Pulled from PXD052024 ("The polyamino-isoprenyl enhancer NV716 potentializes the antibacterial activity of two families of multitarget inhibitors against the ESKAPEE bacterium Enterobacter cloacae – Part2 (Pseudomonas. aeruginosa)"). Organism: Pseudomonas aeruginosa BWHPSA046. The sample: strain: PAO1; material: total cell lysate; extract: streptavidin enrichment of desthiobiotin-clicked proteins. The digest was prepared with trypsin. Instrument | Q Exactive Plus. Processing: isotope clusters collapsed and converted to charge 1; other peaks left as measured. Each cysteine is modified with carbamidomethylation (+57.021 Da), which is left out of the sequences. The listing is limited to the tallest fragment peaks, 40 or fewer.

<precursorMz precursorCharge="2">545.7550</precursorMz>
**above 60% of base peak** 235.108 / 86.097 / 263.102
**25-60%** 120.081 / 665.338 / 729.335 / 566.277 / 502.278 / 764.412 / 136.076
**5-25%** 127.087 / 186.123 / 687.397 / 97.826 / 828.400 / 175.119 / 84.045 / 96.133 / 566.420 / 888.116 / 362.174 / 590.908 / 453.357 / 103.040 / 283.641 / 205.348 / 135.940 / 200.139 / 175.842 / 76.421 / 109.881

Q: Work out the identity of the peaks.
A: 120.081: F immonium, 136.076: Y immonium, 175.119: y1, 235.108: a2, 263.102: b2, 283.641: y4^2, 362.174: b3, 502.278: y4-CH4SO, 566.277: y4, 665.338: y5-CH4SO, 729.335: y5, 764.412: y6-CH4SO, 828.400: y6

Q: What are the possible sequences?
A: DFVYPM[Oxidation]FR
Est. probability: 99%